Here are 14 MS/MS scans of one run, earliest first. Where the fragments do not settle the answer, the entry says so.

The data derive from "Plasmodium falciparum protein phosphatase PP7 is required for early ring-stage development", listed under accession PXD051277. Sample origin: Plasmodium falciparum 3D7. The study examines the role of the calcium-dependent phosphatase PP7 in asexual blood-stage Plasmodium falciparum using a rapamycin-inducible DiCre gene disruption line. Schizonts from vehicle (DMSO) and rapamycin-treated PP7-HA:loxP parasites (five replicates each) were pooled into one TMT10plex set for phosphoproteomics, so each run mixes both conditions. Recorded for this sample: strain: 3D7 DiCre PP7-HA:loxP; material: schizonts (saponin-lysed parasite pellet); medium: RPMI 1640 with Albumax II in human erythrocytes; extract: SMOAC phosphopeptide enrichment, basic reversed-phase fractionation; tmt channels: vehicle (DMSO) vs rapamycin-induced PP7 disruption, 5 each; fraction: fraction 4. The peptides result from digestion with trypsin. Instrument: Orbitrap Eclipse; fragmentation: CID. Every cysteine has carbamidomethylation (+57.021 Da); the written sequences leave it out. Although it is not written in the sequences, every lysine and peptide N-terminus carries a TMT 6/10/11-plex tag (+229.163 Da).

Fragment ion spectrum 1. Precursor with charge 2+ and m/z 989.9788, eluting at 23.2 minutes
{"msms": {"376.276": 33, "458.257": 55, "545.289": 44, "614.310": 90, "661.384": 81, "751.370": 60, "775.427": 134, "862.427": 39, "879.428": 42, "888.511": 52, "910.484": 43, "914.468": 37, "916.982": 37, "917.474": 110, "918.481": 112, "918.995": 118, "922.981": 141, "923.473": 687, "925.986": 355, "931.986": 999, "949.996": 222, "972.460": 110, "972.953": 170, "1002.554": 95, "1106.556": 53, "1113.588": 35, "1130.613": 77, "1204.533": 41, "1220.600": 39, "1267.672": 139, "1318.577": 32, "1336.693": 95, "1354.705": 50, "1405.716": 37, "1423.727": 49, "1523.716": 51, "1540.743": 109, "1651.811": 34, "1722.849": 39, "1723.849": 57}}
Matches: {"NNSS[Phospho]HQNINGNNK": "90%", "NNS[Phospho]SHQNINGNNK": "5%"}
The doubt is over which residue is modified.
Modifications: phosphorylation on S4
Error: +0.3 ppm
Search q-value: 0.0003
Observed mass: 1977.943 Da
Identified fragments (best match): 376.276 -> y1; 458.257 -> b2; 545.289 -> b3; 614.310 -> b4-H3PO4; 661.384 -> y4; 751.370 -> b5-H3PO4; 775.427 -> y5; 879.428 -> b6-H3PO4; 888.511 -> y6; 1002.554 -> y7; 1106.556 -> b8-H3PO4; 1113.588 -> y8-NH3; 1130.613 -> y8; 1204.533 -> b8; 1220.600 -> b9-H3PO4; 1267.672 -> y9; 1318.577 -> b9; 1336.693 -> y10-H3PO4; 1423.727 -> y11-H3PO4

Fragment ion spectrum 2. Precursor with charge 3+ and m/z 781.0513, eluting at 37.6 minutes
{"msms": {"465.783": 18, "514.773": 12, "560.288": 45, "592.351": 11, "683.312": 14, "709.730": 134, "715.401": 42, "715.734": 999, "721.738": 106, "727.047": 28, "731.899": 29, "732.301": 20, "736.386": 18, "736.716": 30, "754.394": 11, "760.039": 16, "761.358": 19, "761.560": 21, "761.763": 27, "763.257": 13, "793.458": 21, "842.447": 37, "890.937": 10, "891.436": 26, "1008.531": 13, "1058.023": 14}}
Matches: {"SQDKS[Phospho]NDRLS[Phospho]ESK": "90%"}
Modifications: phosphorylation on S5 and phosphorylation on S10
Error: -0.5 ppm
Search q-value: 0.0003
Observed mass: 2340.132 Da
Identified fragments: 465.783 -> y6-H3PO4²⁺; 514.773 -> y6²⁺; 560.288 -> b3; 592.351 -> y3; 842.447 -> y10-H3PO4²⁺; 890.937 -> b11-H3PO4²⁺; 891.436 -> y10²⁺

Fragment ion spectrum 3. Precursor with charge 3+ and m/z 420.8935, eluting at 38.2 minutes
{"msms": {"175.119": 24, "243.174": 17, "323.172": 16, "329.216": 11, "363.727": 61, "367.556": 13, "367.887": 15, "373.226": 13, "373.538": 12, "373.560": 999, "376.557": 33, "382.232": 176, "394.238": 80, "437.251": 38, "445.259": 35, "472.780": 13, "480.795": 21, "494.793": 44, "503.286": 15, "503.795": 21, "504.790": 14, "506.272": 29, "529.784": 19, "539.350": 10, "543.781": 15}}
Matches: {"VRATS[Phospho]YVR": "95%"}
Modifications: phosphorylation on S5
Error: -0.3 ppm
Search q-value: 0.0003
Observed mass: 1259.659 Da
Identified fragments: 175.119 -> y1; 243.174 -> b2²⁺; 329.216 -> b4²⁺; 363.727 -> b5-H3PO4²⁺; 437.251 -> y3; 445.259 -> b6-H3PO4²⁺; 494.793 -> b7-H3PO4²⁺; 506.272 -> y4-H3PO4; 539.350 -> b3-NH3; 543.781 -> b7²⁺

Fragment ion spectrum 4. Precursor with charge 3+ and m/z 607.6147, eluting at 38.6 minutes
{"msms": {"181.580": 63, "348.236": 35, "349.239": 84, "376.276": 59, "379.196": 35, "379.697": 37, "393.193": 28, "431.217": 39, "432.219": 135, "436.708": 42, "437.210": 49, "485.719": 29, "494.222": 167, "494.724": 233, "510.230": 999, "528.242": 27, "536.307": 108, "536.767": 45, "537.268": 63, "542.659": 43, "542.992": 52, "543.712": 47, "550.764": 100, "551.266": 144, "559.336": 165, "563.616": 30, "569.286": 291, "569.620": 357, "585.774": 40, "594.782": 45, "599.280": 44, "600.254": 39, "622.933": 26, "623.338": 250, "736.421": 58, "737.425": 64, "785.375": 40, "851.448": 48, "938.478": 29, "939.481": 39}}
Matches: {"GYES[Phospho]HSDISCK": "98%"}
Modifications: phosphorylation on S4
Error: +0.3 ppm
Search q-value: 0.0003
Observed mass: 1819.822 Da
Identified fragments: 376.276 -> y1; 393.193 -> b5-H3PO4²⁺; 436.708 -> b6-H3PO4²⁺; 494.222 -> b7-H3PO4²⁺; 536.307 -> y2; 550.764 -> b8-H3PO4²⁺; 623.338 -> y3; 736.421 -> y4; 785.375 -> b5-H3PO4; 851.448 -> y5; 938.478 -> y6

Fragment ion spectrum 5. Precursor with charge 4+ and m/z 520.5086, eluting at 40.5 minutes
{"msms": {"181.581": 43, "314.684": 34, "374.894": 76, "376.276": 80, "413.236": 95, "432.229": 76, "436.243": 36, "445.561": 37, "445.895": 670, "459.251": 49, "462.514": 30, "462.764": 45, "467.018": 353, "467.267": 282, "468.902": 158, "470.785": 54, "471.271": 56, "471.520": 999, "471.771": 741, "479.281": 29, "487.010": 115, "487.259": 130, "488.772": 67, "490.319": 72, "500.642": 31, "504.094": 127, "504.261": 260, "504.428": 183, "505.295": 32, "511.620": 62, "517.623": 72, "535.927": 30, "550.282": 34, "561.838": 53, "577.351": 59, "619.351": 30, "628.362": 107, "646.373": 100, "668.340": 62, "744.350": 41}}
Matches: {"ESKHS[Phospho]LDS[Phospho]SNK": "80%", "ES[Phospho]KHSLDS[Phospho]SNK": "10%", "ESKHS[Phospho]LDSS[Phospho]NK": "5%"}
The doubt is over which residue is modified.
Observed mass: 2078.005 Da
Identified fragments (best match): 376.276 -> y1; 445.895 -> b7³⁺; 470.785 -> b4²⁺; 490.319 -> y2; 505.295 -> b5-H3PO4²⁺; 561.838 -> b6-H3PO4²⁺; 577.351 -> y3; 619.351 -> b7-H3PO4²⁺; 646.373 -> y4-H3PO4; 668.340 -> b7²⁺; 744.350 -> y4

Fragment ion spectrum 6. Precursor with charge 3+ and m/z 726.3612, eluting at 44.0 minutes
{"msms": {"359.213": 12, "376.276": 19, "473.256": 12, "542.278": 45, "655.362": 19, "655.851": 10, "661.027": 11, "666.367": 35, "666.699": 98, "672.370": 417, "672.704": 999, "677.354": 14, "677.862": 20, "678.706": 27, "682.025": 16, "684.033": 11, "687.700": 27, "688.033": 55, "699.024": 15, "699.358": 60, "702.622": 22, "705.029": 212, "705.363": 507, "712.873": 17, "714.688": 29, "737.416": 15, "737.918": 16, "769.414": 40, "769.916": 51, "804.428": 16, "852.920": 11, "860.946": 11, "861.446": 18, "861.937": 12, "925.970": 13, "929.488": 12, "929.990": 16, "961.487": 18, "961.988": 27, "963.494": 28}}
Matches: {"ENS[Phospho]INSSTLM[Oxidation]NREK": "90%"}
Modifications: phosphorylation on S3 and oxidation on M10
Error: +0.8 ppm
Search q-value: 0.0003
Observed mass: 2176.062 Da
Identified fragments: 359.213 -> b1; 376.276 -> y1; 473.256 -> b2; 542.278 -> b3-H3PO4; 655.362 -> b4-H3PO4; 655.851 -> y9²⁺; 705.029 -> prec-CH4SO³⁺; 705.363 -> prec-CH4SO³⁺ isotope; 712.873 -> y10²⁺; 737.416 -> y11-CH4SO²⁺; 737.918 -> y11-CH4SO²⁺ isotope; 769.414 -> y11²⁺; 769.916 -> y11²⁺ isotope; 852.920 -> y12²⁺; 860.946 -> y13-H3PO4²⁺; 861.446 -> y13-H3PO4²⁺ isotope

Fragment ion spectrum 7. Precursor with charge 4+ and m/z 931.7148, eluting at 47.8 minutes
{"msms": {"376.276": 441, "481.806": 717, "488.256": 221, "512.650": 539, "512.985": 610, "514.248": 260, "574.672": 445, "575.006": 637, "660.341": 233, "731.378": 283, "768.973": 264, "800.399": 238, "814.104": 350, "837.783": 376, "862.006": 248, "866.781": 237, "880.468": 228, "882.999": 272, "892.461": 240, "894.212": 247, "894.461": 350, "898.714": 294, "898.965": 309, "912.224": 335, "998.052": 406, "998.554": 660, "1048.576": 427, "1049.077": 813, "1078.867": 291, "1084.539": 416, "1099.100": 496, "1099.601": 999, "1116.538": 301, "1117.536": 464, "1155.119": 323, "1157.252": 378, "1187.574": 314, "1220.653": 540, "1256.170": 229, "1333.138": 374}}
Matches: {"EEATAS[Phospho]TSGAANQTTGTDADKTDKNDK": "70%", "EEATASTS[Phospho]GAANQTTGTDADKTDKNDK": "20%", "EEATAST[Phospho]SGAANQTTGTDADKTDKNDK": "10%"}
The doubt is over which residue is modified.
Observed mass: 3722.830 Da
Identified fragments (best match): 376.276 -> y1; 481.806 -> y4²⁺; 488.256 -> b2; 512.650 -> y7³⁺; 512.985 -> y7³⁺ isotope; 574.672 -> y9³⁺; 575.006 -> y9³⁺ isotope; 660.341 -> b4; 731.378 -> b5; 800.399 -> b6-H3PO4; 998.052 -> y12²⁺; 998.554 -> y12²⁺ isotope; 1048.576 -> y13²⁺; 1049.077 -> y13²⁺ isotope; 1099.100 -> y14²⁺; 1099.601 -> y14²⁺ isotope; 1116.538 -> b10-H3PO4; 1187.574 -> b11-H3PO4

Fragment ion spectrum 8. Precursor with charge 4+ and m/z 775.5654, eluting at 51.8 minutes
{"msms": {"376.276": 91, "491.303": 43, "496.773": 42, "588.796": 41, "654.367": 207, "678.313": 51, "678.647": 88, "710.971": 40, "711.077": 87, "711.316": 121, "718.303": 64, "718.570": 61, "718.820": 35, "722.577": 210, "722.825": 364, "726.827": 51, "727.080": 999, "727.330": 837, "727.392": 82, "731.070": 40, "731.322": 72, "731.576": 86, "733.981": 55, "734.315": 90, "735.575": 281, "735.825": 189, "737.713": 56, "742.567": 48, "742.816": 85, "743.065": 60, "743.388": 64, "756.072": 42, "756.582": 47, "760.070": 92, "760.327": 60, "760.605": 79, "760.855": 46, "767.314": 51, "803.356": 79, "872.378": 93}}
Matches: {"SPCNDS[Phospho]PNHSFNNM[Oxidation]S[Phospho]DHVYDK": "45%", "SPCNDS[Phospho]PNHS[Phospho]FNNM[Oxidation]SDHVYDK": "35%", "anything else": "20%"}
The doubt is over which residue is modified.
Observed mass: 3098.232 Da
Identified fragments (best match): 376.276 -> y1; 491.303 -> y2; 654.367 -> y3; 803.356 -> b5; 872.378 -> b6-H3PO4

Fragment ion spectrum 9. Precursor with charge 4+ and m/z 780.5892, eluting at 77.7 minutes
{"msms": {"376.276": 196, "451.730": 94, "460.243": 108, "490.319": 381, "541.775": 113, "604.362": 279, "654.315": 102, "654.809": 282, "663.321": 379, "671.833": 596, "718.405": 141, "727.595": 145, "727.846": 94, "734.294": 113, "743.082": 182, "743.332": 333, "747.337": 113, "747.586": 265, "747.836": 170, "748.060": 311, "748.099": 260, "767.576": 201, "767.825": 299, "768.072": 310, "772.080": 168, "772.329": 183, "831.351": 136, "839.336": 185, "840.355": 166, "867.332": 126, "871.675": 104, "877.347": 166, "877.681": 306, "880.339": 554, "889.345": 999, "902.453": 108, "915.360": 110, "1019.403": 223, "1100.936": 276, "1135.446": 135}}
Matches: {"NFHEFS[Phospho]S[Phospho]HDSTVPYYSNNNNK": "25%", "NFHEFS[Phospho]SHDS[Phospho]TVPYYSNNNNK": "25%", "NFHEFSS[Phospho]HDS[Phospho]TVPYYSNNNNK": "20%", "NFHEFS[Phospho]SHDST[Phospho]VPYYSNNNNK": "5%", "anything else": "25%"}
The doubt is over which residue is modified.
Observed mass: 3118.328 Da
Identified fragments (best match): 376.276 -> y1; 451.730 -> y6-NH3²⁺; 460.243 -> y6²⁺; 490.319 -> y2; 541.775 -> y7²⁺; 604.362 -> y3; 663.321 -> y9-NH3²⁺; 671.833 -> y9²⁺; 718.405 -> y4; 734.294 -> b15³⁺; 839.336 -> b18³⁺; 840.355 -> b12-H3PO4²⁺; 877.347 -> b19³⁺; 877.681 -> b19³⁺ isotope; 880.339 -> b12-H2O²⁺; 889.345 -> b12²⁺; 902.453 -> y6-NH3; 915.360 -> b20³⁺; 1019.403 -> b14²⁺; 1100.936 -> b15²⁺; 1135.446 -> b16-H2O²⁺

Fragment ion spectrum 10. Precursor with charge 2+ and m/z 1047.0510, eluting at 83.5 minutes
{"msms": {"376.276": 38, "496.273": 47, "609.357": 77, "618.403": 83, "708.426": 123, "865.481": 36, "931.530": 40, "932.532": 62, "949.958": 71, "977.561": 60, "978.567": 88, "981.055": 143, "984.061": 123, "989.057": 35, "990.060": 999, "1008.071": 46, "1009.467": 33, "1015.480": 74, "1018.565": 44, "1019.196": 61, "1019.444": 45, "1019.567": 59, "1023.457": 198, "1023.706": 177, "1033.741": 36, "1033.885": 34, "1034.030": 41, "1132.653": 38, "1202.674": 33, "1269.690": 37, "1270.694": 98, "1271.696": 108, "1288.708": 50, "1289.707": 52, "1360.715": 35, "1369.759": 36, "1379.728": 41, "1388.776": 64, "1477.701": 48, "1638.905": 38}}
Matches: {"EHIVSS[Phospho]ISPTDELK": "50%", "EHIVS[Phospho]SISPTDELK": "35%", "anything else": "15%"}
The doubt is over which residue is modified.
Observed mass: 2092.087 Da
Identified fragments (best match): 376.276 -> y1; 496.273 -> b2; 609.357 -> b3; 618.403 -> y3; 708.426 -> b4; 931.530 -> y6; 977.561 -> b7-H3PO4; 1018.565 -> y7

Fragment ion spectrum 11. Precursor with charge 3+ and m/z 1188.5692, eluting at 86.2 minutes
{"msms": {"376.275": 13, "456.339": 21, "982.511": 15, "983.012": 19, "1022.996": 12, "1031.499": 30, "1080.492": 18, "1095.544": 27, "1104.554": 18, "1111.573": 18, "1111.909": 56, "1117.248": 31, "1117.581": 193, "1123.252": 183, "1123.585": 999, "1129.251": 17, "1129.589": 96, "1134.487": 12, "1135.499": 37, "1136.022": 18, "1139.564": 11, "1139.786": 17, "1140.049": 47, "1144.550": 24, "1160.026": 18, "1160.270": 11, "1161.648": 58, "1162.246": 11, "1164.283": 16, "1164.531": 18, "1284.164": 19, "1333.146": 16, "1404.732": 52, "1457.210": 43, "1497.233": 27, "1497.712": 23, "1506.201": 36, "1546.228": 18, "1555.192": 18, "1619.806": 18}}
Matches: {"ILPEHNIDQDTNYEES[Phospho]VKNENS[Phospho]K": "40%", "ILPEHNIDQDT[Phospho]NYEESVKNENS[Phospho]K": "5%", "ILPEHNIDQDT[Phospho]NYEES[Phospho]VKNENSK": "5%", "anything else": "50%"}
The doubt is over which residue is modified.
Observed mass: 3562.686 Da
Identified fragments (best match): 376.275 -> y1; 456.339 -> b2; 1031.499 -> y13-H3PO4²⁺; 1080.492 -> y13²⁺; 1161.648 -> b8; 1404.732 -> b10

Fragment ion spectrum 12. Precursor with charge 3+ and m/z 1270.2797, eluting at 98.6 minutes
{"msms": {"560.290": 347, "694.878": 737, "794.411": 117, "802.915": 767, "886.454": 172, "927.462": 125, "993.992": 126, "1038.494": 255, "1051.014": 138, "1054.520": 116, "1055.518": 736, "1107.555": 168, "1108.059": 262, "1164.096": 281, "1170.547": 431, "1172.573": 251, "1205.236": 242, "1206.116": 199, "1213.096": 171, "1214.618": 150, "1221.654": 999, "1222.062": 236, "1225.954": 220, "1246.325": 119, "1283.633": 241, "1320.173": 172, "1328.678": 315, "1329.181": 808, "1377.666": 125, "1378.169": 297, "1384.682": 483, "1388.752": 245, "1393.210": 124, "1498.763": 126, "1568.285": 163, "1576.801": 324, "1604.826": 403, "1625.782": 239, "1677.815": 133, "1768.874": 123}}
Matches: {"QSDNEIKDSEPSS[Phospho]ENLLTLDQNNYCK": "50%", "QSDNEIKDSEPS[Phospho]SENLLTLDQNNYCK": "40%"}
The doubt is over which residue is modified.
Observed mass: 3807.817 Da
Identified fragments (best match): 560.290 -> b3; 694.878 -> b8²⁺; 802.915 -> b10²⁺; 886.454 -> b12-NH3²⁺; 927.462 -> y5; 993.992 -> b14-H3PO4²⁺; 1038.494 -> y6-NH3; 1051.014 -> b15-H3PO4²⁺; 1055.518 -> y6; 1107.555 -> b16-H3PO4²⁺; 1108.059 -> b16-H3PO4²⁺ isotope; 1164.096 -> b17-H3PO4²⁺; 1170.547 -> y7; 1213.096 -> b17²⁺; 1214.618 -> b18-H3PO4²⁺; 1283.633 -> y8; 1328.678 -> b20-H3PO4²⁺; 1329.181 -> b20-H3PO4²⁺ isotope; 1377.666 -> b20²⁺; 1378.169 -> b20²⁺ isotope; 1384.682 -> y9; 1388.752 -> b8; 1604.826 -> b10

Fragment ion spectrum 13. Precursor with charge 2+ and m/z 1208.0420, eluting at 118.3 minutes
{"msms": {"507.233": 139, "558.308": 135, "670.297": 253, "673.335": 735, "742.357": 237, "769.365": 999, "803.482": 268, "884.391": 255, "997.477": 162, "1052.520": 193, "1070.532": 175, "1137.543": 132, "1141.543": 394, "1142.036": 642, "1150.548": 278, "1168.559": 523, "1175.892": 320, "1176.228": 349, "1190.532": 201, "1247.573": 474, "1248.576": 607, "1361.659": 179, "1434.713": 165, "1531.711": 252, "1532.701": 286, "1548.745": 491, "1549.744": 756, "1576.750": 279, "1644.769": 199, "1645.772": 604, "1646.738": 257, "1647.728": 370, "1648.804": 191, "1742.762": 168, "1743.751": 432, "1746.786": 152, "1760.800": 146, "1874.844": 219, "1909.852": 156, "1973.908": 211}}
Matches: {"DVNDS[Phospho]NTISYIDVYSMNR": "75%", "DVNDSNT[Phospho]ISYIDVYSMNR": "20%"}
The doubt is over which residue is modified.
Observed mass: 2414.069 Da
Identified fragments (best match): 507.233 -> y4; 558.308 -> b3; 670.297 -> y5; 673.335 -> b4; 742.357 -> b5-H3PO4; 769.365 -> y6; 884.391 -> y7; 997.477 -> y8; 1070.532 -> b8-H3PO4; 1247.573 -> y10; 1248.576 -> y10 isotope; 1548.745 -> b12-H3PO4; 1549.744 -> b12-H3PO4 isotope; 1644.769 -> y14-H3PO4

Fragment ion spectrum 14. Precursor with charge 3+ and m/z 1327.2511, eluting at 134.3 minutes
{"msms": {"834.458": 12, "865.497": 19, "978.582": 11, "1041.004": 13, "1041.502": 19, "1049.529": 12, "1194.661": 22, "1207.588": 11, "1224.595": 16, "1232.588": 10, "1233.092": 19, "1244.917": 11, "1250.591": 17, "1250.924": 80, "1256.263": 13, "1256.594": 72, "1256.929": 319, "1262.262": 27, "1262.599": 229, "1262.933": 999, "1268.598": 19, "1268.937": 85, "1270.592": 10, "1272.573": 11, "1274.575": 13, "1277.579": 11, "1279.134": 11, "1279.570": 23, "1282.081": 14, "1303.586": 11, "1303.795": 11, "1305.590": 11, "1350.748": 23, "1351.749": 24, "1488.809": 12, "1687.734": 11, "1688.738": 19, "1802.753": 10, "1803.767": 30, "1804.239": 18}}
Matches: {"NTFLENEEDHNDDNS[Phospho]S[Phospho]ELHGVSEIFNEVK": "85%", "anything else": "15%"}
Modifications: phosphorylation on S15 and phosphorylation on S16
Error: +1.9 ppm
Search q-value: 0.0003
Observed mass: 3978.731 Da
Identified fragments: 834.458 -> b5; 865.497 -> y5; 978.582 -> y6; 1194.661 -> y8; 1303.586 -> b9-H2O; 1350.748 -> y10; 1351.749 -> y10 isotope; 1687.734 -> b12; 1688.738 -> b12 isotope; 1802.753 -> b13